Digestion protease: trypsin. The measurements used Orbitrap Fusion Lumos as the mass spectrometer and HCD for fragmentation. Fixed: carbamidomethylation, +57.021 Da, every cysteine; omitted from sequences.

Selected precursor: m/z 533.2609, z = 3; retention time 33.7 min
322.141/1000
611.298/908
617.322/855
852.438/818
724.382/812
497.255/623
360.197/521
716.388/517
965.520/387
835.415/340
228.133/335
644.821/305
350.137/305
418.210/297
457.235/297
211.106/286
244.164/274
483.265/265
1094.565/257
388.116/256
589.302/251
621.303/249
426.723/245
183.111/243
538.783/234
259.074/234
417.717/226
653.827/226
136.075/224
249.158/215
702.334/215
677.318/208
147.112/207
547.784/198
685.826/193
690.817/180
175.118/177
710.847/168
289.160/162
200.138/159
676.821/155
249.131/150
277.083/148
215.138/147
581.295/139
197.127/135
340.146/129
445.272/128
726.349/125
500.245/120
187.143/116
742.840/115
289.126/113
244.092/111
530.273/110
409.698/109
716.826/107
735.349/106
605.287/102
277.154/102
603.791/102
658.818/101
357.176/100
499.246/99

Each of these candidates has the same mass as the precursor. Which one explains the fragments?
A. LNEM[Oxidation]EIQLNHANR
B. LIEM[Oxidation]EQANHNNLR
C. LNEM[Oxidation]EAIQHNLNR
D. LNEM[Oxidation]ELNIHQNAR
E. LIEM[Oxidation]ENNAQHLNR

A fits best.

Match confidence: 99%
Labelled peaks: y1 (175.118), y2 (289.160), y3 (360.197), y4 (497.255), y4(2+) (249.131), y5 (611.298), y6 (724.382), y7 (852.438), y7(2+) (426.723), y8 (965.520), y8(2+) (483.265), y9 (1094.565), y9(2+) (547.784), y10(2+) (621.303), y11(2+) (685.826), y12(2+) (742.840), b2 (228.133), b3 (357.176), y7-NH3 (835.415), y7-NH3(2+) (418.210), y9-H2O(2+) (538.783), y10-CH4SO(2+) (589.302), y11-CH4SO(2+) (653.827), y11-H2O(2+) (676.821), y12-CH4SO(2+) (710.847), b2-NH3 (211.106), b3-NH3 (340.146), a2 (200.138), int NE (244.092), int EM[Oxidation]-H2O (259.074), int EM[Oxidation] (277.083), y11-H2O(2+)+i (677.318)